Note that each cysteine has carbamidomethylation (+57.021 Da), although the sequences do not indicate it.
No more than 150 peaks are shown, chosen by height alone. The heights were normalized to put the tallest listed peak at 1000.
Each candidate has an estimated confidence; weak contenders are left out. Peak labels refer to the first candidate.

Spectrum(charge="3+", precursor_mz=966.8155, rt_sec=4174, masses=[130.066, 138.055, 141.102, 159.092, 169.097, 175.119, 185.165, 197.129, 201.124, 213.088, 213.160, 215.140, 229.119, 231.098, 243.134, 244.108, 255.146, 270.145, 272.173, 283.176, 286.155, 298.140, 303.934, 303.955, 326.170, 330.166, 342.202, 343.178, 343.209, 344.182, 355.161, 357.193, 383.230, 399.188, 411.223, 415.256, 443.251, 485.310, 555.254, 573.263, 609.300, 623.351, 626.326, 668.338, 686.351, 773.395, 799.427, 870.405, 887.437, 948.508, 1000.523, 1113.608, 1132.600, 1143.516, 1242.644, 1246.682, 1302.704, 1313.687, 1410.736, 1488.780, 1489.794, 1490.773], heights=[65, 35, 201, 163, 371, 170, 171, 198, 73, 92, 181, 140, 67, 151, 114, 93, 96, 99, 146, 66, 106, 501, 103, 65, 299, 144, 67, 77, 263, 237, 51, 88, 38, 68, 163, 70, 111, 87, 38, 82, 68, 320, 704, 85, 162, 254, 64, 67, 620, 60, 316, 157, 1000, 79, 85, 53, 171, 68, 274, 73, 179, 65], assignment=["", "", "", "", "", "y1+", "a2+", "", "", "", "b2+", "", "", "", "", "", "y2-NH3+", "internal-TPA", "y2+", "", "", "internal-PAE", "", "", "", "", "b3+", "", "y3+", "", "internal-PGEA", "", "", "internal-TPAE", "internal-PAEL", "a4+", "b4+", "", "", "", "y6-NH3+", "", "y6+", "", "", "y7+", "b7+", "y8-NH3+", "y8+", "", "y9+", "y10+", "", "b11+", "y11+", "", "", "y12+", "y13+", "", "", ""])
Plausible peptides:
* VLETQDLDGDGLMTPAELINFPGEAPR, probability 99%
Modifications: none; Formula: C126H200N32O44S; Share of listed intensity explained: 48%; Bonds covered: 16 of 26; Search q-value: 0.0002; Source protein: Cell growth regulator with EF hand domain protein 1 (CGREF1, F6RYJ8); Protein positions: 145-171; Organism: Equus caballus; Order taken from the database: V1-L2, Q5-L7, D8-G11, L12-T14, P22-E24
Probably co-isolated: ITEVWGIPSPIDTVFTR [z=2] - b2+ 215.140, b3+ 344.182, y5+ 623.351, b6+ 686.351, y10+ 1132.600, y12+ 1302.704, y13+ 1488.780

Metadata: Source organism: Equus caballus. The study profiles the equine synovial fluid proteome to find protein markers that separate septic from non-septic joint disease, and osteoarthritis from osteochondrosis. Synovial fluid from clinically diagnosed horses and from healthy abattoir joints was compared by label-free quantitative proteomics. The runs here cover the healthy, osteoarthritis and osteochondrosis groups. Sample details: material: synovial fluid; health: osteochondrosis; extract: ProteoMiner low-abundance protein enrichment, on-bead tryptic digest. Proteolysis was carried out with trypsin. Run on Q Exactive.